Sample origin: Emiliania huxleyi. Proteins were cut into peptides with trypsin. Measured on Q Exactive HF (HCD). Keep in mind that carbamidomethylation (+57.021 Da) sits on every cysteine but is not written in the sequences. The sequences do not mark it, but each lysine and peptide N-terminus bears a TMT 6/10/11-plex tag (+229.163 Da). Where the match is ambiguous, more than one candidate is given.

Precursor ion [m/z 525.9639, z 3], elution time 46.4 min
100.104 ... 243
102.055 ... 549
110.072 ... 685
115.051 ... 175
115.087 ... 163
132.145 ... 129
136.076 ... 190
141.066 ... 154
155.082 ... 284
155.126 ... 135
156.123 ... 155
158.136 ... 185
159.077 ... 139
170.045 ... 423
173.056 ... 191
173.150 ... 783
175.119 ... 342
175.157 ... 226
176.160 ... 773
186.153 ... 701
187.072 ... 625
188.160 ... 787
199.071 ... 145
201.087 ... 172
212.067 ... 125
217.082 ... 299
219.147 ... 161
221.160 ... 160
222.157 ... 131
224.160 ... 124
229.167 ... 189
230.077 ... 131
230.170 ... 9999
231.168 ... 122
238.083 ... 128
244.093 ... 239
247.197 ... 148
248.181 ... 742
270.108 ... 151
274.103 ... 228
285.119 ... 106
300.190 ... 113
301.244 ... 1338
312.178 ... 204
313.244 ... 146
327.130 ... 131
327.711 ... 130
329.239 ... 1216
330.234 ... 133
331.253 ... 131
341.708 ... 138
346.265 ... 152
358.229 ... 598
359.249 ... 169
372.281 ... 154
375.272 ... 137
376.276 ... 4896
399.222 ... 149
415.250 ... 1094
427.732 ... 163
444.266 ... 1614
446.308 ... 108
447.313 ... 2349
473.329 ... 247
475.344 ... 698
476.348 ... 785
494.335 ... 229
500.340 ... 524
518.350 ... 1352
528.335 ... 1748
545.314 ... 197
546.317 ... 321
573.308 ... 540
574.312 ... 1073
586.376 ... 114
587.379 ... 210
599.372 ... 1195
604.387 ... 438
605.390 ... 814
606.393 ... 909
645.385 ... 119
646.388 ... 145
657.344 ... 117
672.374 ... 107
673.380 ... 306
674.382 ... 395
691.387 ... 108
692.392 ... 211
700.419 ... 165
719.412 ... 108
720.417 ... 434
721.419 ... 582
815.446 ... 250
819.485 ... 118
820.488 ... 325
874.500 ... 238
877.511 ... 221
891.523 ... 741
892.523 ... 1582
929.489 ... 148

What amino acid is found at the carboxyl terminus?
K, that is, lysine.

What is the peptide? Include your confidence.
1) QGLATDGGEAAK, probability 99%

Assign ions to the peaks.
imm E = 102.055 | y2^2 = 224.160 | DGG internal = 230.077 | cleaved tag = 230.170 | GGE internal = 244.093 | TDG internal = 274.103 | a1 = 330.234 | b1 = 358.229 | y1-17 = 359.249 | y1 = 376.276 | b2 = 415.250 | y2 = 447.313 | a3 = 500.340 | y3 = 518.350 | b3 = 528.335 | b4 = 599.372 | b5 = 700.419 | b6 = 815.446 | b8 = 929.489

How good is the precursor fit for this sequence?
A theoretical m/z of 525.9629 puts the error at +1.8 ppm.

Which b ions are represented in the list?
b1, b2, b3, b4, b5, b6 and b8.

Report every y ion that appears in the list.
y1, y2 and y3.

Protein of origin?
Bromo domain-containing protein (EHUX00137_LOCUS32325, A0A7S3T4Z0), residues 362 to 373.